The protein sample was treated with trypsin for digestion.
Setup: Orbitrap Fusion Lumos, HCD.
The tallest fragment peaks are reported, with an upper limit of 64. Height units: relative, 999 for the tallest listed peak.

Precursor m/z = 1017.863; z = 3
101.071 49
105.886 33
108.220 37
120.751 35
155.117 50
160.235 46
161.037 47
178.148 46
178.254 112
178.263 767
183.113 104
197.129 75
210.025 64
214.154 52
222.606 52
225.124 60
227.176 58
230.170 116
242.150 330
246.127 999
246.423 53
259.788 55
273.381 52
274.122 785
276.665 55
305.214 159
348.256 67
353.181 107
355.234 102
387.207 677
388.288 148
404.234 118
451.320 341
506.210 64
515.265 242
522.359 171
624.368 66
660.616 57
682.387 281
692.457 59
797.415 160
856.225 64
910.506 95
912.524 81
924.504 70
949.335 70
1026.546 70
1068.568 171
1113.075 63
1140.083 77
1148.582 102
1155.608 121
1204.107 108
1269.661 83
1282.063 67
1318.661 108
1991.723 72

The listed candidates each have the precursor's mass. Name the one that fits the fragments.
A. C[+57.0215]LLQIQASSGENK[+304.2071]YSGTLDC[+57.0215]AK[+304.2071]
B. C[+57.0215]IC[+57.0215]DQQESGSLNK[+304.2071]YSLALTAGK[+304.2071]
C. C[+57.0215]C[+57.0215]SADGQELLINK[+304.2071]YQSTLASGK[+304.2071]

A - C[+57.0215]LLQIQASSGENK[+304.2071]YSGTLDC[+57.0215]AK[+304.2071].

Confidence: confident, 99%
Peak labels: 246.13: a2; 274.12: b2; 387.21: b3; 451.32: y1; 242.15: internal-LQ; 682.39: y3; 515.27: b4; 522.36: y2; 1068.57: y7; 797.42: y4; 305.21: whole tag; 1155.61: y8; 1204.11: y17-NH3²⁺; 1318.66: y9; 355.23: internal-LLQ; 1148.58: y16²⁺; 910.51: y5; 1140.08: y16-NH3²⁺; 924.50: y11-NH3²⁺; 1113.08: y15²⁺; 227.18: internal-LL; 214.15: internal-LQ-CO; 101.07: imm Q